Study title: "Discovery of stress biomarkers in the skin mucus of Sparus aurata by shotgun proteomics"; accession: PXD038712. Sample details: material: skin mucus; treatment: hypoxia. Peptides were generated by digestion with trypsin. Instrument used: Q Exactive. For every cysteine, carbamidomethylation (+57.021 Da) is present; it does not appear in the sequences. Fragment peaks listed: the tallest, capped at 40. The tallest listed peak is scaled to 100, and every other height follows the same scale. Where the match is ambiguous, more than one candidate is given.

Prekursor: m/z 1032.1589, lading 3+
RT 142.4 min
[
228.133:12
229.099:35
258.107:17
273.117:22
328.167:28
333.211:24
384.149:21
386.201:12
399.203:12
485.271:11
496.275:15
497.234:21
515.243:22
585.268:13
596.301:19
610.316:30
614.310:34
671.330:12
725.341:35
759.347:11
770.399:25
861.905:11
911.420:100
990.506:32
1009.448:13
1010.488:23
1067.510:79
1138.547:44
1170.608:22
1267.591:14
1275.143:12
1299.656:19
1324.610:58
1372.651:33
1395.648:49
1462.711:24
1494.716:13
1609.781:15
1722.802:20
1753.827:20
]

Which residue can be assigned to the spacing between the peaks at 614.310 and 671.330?
The gap comes to 57.020. The residue that fits is glycine (G), residue mass 57.021.

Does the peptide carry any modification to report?
No, none.

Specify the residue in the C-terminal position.
The residue is lysine (K).

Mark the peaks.
y3 333.211
y4 496.275
y5 610.316
y6 725.341
y7 911.420
y8 1010.488
y9 1067.510
y10 1138.547
y11 1267.591
y12 1324.610
y13 1395.648
y14 1494.716
y16 1722.802
y16^2+ 861.905
b5 515.243
b6 614.310
b7 671.330
b8 770.399
b14 1372.651
b4-H2O 384.149
b5-H2O 497.234
b6-H2O 596.301
b18-NH3 1753.827
internal VAG 228.133
internal PM 229.099
internal AGE 258.107
internal SGQ 273.117
internal PMV 328.167
internal SGQL 386.201
internal PMVA 399.203
internal PMVAGE 585.268

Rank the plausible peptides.
ESGQLVGVDLSTGEPMVAGEAGVWDNYSVK
Confidence: confident

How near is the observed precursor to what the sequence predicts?
Theoretical m/z 1032.1606; mass error -1.7 ppm.

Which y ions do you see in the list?
y3, y4, y5, y6, y7, y8, y9, y10, y11, y12, y13, y14 and y16.

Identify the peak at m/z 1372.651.
m/z 1372.651, ion b14, the first 14 residues (ESGQLVGVDLSTGE), charge 1+.

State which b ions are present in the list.
b5, b6, b7, b8 and b14.